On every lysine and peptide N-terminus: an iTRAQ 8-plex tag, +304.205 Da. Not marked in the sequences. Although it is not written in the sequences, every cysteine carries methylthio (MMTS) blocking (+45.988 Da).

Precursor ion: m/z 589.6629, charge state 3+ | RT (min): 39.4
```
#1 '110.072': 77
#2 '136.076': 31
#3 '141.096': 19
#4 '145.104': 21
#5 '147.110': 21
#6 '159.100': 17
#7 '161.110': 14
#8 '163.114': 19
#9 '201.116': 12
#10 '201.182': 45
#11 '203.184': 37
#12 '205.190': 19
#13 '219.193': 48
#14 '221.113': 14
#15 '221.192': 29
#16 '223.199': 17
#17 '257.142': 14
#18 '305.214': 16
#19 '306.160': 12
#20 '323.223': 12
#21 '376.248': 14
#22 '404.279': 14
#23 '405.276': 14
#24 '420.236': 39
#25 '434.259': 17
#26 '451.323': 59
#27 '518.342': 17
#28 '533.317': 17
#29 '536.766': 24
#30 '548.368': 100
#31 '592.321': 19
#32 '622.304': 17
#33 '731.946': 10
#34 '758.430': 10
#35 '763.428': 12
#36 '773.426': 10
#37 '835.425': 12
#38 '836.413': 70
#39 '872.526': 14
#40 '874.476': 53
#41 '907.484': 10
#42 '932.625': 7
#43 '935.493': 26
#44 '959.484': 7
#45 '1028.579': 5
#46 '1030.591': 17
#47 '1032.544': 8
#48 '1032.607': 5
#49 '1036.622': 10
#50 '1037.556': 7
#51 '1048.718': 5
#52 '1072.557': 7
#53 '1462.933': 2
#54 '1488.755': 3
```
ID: EMGVDVHFPK (high)
PTMs: only the fixed ones
Molecular formula: C66[13C]14H127N19[15N]2O21S
Explained intensity: 35%
Bond coverage: 6 of 9
Order taken from the database: M2-D5
Assigned peaks: {"110.072": "immonium H", "305.214": "tag ion", "434.259": "b1", "451.323": "y1", "536.766": "b7++", "548.368": "y2", "836.413": "b5", "935.493": "b6", "1028.579": "y6-H2O", "1072.557": "b7"}

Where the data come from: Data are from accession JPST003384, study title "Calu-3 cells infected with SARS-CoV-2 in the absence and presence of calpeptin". The sample analysed here came from Homo sapiens. The sample: strain: Calu-3; material: cells. The protease used was trypsin. Recorded on TripleTOF 5600.